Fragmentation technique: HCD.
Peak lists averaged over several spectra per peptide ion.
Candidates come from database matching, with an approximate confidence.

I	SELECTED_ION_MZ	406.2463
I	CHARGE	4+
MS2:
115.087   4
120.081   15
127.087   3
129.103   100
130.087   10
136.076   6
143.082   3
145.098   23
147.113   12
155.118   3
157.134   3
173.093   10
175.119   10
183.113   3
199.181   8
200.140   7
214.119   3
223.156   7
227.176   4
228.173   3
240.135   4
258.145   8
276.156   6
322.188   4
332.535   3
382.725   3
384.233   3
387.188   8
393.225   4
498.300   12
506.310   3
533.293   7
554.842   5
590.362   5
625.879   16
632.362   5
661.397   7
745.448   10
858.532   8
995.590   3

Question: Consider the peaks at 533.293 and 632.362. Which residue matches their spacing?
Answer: Gap 99.069: valine (V), residue mass 99.068.

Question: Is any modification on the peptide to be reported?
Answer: No modification to report.

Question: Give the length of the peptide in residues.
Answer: The peptide has 15 residues.

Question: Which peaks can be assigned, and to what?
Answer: y1 147.113, y2 276.156, y4 533.293, y5 632.362, y6 745.448, y7 858.532, y8 995.590, y8 2+ 498.300, y8 3+ 332.535, y9 2+ 554.842, y10 2+ 590.362, y11 2+ 625.879, y12 2+ 661.397, b2 200.140, b8 2+ 382.725, y1-H2O 129.103, y1-NH3 130.087, y2-H2O 258.145, y3-H2O 387.188, b2-NH3 183.113, int AAA 214.119, int ALH 322.188, int AALH 393.225

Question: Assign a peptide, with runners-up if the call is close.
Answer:
  AKTAAALHILVKEEK (prob. 0.99)

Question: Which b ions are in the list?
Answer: b2 and b8.

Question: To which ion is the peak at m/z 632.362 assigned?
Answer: m/z 632.362 is due to y5, that is, the last 5 residues (VKEEK), charge 1+.